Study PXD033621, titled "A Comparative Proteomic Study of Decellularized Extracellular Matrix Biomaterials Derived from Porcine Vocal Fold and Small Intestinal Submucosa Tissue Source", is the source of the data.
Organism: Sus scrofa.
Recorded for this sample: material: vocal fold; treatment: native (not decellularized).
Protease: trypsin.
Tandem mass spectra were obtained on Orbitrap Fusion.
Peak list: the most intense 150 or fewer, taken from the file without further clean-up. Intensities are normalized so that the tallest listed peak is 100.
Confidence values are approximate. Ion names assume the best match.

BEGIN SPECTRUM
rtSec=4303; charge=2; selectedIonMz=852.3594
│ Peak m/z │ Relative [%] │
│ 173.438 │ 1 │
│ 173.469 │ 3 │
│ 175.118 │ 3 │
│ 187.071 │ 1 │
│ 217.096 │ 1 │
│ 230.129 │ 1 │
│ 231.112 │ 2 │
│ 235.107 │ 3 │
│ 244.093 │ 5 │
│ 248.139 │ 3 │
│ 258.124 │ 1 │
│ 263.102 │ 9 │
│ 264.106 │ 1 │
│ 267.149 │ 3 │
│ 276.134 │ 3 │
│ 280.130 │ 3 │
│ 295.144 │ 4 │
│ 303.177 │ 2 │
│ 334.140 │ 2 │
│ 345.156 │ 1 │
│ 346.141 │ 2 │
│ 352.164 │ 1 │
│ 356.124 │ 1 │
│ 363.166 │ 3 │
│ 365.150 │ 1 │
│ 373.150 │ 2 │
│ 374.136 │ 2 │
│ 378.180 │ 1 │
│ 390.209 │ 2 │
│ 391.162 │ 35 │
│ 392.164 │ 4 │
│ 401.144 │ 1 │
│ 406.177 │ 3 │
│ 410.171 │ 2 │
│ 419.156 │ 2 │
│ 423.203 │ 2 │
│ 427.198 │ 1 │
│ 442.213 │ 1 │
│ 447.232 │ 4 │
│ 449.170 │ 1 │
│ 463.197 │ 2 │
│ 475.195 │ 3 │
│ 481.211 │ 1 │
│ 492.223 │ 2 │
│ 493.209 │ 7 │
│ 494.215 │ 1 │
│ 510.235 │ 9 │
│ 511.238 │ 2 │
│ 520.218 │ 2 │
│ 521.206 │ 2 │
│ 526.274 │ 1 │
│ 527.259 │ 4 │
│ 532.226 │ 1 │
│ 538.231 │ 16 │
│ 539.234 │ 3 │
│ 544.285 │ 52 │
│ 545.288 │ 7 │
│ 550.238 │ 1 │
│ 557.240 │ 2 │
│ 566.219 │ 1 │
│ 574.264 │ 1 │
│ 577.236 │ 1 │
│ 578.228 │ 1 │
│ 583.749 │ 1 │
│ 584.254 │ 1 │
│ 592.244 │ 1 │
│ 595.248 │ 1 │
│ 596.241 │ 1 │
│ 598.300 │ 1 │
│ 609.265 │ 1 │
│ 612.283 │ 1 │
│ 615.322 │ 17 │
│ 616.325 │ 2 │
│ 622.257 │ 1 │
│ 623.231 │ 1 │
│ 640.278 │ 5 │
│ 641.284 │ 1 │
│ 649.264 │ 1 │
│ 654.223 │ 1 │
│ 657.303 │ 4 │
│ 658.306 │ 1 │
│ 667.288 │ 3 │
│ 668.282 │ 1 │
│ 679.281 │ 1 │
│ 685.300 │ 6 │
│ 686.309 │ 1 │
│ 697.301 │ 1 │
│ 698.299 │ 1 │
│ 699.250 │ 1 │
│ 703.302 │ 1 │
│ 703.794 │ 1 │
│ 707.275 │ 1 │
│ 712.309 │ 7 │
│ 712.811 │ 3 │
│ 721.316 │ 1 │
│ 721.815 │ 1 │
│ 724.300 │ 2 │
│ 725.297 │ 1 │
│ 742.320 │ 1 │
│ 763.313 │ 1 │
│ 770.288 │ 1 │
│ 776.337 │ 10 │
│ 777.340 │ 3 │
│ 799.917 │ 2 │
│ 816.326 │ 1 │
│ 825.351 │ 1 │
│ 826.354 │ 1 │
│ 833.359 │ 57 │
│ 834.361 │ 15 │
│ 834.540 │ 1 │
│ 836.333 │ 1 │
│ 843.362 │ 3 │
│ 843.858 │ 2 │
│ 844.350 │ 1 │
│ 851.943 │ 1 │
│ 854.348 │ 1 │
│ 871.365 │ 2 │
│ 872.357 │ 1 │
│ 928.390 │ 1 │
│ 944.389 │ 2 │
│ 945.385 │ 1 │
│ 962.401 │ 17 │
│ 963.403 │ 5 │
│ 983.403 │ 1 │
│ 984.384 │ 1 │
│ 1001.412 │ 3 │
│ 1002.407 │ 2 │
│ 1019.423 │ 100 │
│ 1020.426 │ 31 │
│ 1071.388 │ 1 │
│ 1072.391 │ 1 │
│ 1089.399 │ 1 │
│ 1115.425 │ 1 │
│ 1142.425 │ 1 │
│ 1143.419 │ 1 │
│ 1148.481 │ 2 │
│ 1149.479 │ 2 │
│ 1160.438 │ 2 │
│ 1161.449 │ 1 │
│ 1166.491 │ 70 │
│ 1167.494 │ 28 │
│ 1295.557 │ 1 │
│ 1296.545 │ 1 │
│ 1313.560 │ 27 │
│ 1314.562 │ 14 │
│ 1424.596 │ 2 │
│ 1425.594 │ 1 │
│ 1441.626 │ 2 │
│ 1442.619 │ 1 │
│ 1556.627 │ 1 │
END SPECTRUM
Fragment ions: 175.118 y1, 303.177 y2, 390.209 y3, 447.232 y4, 544.285 y5, 615.322 y6, 776.337 y7, 833.359 y8, 962.401 y9, 1019.423 y10, 1166.491 y11, 583.749 y11++, 1313.560 y12, 1441.626 y13, 721.316 y13++, 263.102 b2, 391.162 b3, 538.231 b4, 685.300 b5, 742.320 b6, 871.365 b7, 928.390 b8, 1089.399 b9, 1160.438 b10, 526.274 y5-H2O, 527.259 y5-NH3, 598.300 y6-NH3, 816.326 y8-NH3, 944.389 y9-H2O, 1001.412 y10-H2O, 1148.481 y11-H2O, 1295.557 y12-H2O, 1296.545 y12-NH3, 1424.596 y13-NH3, 712.309 y13-H2O++, 373.150 b3-H2O, 374.136 b3-NH3, 520.218 b4-H2O, 521.206 b4-NH3, 667.288 b5-H2O, 1071.388 b9-H2O, 1142.425 b10-H2O, 235.107 a2, 363.166 a3, 510.235 a4, 657.303 a5, 843.362 precursor-H2O++, 187.071 GE internal, 244.093 DQ internal, 248.139 QF-CO internal, 267.149 FF-CO internal, 276.134 QF internal, 295.144 FF internal, 334.140 FGE internal, 352.164 FFG internal, 423.203 QFF internal, 481.211 FFGE internal, 264.106 b2 isotope, 392.164 b3 isotope, 511.238 a4 isotope, 539.234 b4 isotope, 545.288 y5 isotope, 584.254 y11++ isotope, 616.325 y6 isotope, 658.306 a5 isotope, 686.309 b5 isotope, 712.811 y13-H2O++ isotope, 721.815 y13++ isotope, 777.340 y7 isotope, 834.361 y8 isotope, 843.858 precursor-H2O++ isotope, 945.385 y9-H2O isotope, 963.403 y9 isotope, 1002.407 y10-H2O isotope, 1020.426 y10 isotope, 1072.391 b9-H2O isotope, 1143.419 b10-H2O isotope, 1149.479 y11-H2O isotope, 1161.449 b10 isotope, 1167.494 y11 isotope, 1314.562 y12 isotope, 1425.594 y13-NH3 isotope, 1442.619 y13 isotope
Proposed peptide: FDQFFGEGC(cm)APGSQR
Certainty: 99%
Mods: carboxymethylation on C9
Chemical formula: C74H102N20O25S
Error: -0.2 ppm
Share of listed intensity explained: 88%
Backbone bonds with an ion: 13 of 14
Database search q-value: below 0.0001
Order not fixed by the main ion series: F1-D2